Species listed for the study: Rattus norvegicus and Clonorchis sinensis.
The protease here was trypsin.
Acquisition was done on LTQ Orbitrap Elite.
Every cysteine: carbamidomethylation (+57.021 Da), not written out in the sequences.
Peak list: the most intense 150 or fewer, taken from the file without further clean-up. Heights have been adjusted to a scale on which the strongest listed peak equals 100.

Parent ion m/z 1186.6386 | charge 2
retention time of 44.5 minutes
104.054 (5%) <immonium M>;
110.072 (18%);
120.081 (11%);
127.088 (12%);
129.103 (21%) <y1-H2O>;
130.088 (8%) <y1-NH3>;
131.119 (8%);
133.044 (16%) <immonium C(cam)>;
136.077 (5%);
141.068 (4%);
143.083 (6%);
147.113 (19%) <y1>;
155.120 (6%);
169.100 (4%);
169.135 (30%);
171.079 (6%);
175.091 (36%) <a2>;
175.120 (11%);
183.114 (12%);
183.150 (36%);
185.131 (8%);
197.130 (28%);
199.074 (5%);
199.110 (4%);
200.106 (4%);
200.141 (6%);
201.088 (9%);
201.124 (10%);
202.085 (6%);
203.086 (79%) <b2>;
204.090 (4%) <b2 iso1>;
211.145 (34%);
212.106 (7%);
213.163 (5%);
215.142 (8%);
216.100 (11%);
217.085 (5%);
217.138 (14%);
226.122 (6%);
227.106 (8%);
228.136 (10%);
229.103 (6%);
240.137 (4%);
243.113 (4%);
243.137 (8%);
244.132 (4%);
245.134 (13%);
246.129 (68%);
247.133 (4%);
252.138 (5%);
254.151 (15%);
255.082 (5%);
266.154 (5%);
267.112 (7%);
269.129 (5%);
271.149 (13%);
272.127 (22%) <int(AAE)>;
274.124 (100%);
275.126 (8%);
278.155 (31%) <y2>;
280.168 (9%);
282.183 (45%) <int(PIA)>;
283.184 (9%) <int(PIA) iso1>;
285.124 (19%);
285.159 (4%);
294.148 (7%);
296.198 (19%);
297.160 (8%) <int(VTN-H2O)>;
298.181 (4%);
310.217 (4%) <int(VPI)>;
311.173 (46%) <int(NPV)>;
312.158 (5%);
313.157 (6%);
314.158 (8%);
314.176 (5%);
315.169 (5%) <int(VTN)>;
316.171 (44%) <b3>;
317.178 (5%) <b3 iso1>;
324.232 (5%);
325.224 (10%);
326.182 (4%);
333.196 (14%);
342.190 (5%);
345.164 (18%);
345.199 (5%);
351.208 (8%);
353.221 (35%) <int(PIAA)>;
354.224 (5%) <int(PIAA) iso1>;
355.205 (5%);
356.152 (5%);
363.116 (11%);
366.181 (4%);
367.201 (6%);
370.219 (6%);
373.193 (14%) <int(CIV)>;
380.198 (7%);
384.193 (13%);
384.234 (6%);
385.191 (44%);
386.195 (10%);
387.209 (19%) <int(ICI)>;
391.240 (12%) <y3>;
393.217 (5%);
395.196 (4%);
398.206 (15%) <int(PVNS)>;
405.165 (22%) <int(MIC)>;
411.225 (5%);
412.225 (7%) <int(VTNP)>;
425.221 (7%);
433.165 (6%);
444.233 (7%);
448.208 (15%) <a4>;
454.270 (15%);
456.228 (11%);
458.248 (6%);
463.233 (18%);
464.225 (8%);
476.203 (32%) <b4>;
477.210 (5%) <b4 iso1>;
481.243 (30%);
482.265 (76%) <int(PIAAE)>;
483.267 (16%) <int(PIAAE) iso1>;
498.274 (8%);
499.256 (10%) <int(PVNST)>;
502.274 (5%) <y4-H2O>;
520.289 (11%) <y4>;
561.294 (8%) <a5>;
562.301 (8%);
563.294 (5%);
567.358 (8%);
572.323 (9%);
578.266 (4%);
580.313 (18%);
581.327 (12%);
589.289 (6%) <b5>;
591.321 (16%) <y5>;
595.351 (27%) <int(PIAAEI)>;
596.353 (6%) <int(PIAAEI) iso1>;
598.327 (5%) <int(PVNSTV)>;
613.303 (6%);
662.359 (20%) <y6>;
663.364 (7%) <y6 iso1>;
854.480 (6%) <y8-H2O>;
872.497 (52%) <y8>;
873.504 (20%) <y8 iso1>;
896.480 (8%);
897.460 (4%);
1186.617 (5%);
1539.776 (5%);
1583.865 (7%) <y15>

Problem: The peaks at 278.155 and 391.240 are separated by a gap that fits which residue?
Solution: The interval measures 113.085 and matches leucine or isoleucine (L/I), residue mass 113.084.

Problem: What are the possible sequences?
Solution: AMICIVTNPVNSTVPIAAEIMK - almost certain, 99%

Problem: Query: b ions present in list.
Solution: b2, b3, b4 and b5.

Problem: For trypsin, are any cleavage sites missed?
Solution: It has none.